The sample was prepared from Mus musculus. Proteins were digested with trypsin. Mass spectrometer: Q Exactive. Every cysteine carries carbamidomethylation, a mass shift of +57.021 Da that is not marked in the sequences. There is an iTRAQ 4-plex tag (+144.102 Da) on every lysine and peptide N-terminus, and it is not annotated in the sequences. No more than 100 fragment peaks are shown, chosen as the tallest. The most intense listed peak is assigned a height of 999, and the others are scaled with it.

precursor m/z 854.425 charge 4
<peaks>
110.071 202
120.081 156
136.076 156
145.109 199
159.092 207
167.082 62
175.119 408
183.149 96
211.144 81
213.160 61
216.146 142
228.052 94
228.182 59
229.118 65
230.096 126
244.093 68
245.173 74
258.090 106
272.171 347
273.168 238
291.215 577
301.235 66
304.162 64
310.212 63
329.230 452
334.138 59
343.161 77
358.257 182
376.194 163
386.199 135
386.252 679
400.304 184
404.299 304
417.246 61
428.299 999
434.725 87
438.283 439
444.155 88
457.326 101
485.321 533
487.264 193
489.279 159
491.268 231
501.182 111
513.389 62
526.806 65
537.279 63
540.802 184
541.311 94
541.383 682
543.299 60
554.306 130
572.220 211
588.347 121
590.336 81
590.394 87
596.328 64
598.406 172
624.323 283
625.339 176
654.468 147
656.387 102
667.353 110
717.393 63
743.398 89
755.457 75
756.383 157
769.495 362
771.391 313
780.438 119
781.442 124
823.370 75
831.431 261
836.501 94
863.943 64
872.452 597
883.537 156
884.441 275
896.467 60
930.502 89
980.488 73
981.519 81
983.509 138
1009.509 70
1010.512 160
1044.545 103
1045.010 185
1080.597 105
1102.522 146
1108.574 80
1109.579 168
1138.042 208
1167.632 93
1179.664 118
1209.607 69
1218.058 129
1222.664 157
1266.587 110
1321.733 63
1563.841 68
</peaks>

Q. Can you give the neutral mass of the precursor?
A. Taking the proton mass 1.00728 off the m/z and then multiplying by 4 gives 3413.671 Da.

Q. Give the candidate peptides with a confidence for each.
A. ALVLLDNPCADETDYRQEALVQMAHLER
Confidence: 0.99

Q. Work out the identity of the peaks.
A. 110.071 = H immonium, 136.076 = Y immonium, 145.109 = cleaved tag, 175.119 = y_1, 216.146 = b_1, 301.235 = a_2, 304.162 = y_2, 329.230 = b_2, 343.161 = internal LDN, 400.304 = a_3, 417.246 = y_3, 428.299 = b_3, 444.155 = internal PCAD, 513.389 = a_4, 537.279 = y_4-17, 541.383 = b_4, 554.306 = y_4, 625.339 = y_5, 654.468 = b_5, 756.383 = y_6, 769.495 = b_6, 863.943 = y_14-17^2, 872.452 = y_14^2, 883.537 = b_7, 884.441 = y_7, 980.488 = y_16^2, 983.509 = y_8, 1045.010 = y_17^2, 1102.522 = y_18^2, 1138.042 = y_19^2, 1167.632 = y_10, 1218.058 = y_20^2, 1266.587 = y_21^2

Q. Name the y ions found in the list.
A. y1, y2, y3, y4, y5, y6, y7, y8, y10, y14, y16, y17, y18, y19, y20 and y21.

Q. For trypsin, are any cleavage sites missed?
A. The missed-cleavage count is 1, with no cut after R16.